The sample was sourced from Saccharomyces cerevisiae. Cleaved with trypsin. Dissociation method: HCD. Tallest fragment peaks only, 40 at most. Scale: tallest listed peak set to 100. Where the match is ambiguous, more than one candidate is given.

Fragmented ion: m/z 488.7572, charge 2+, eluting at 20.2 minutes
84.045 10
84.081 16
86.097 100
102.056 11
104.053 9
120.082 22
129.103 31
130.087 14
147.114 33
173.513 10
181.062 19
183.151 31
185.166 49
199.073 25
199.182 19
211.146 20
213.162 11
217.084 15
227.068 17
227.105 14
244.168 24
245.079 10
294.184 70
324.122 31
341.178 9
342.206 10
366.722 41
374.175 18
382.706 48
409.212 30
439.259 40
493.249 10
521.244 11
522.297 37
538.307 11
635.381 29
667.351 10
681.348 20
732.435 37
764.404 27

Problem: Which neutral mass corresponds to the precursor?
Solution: First m/z − 1.00728, then × 2: 975.500 Da.

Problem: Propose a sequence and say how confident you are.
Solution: EDPLLDFK, 0.99

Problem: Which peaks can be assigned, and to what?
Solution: imm E-H2O at 84.05 | imm K-NH3 at 84.08 | imm L/I at 86.10 | a1 at 102.06 | imm F at 120.08 | y1-H2O at 129.10 | y1-NH3 at 130.09 | y1 at 147.11 | internal PL-CO at 183.15 | internal PL at 211.15 | a2 at 217.08 | b2-H2O at 227.07 | b2 at 245.08 | y2 at 294.18 | b3-H2O at 324.12 | internal LLD at 342.21 | y6++ at 366.72 | y3 at 409.21 | internal DPLL at 439.26 | y4 at 522.30 | y5 at 635.38 | y6 at 732.44

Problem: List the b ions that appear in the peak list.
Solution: b2.

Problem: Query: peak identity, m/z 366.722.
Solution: The annotation at m/z 366.722 is y6++, which stands for the last 6 residues (PLLDFK), charge 2+.

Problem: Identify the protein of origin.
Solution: Aspartate-semialdehyde dehydrogenase (HOM2, P13663), residues 329 to 336.

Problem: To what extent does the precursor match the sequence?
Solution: Error +8.7 ppm vs. calculated m/z 488.7529.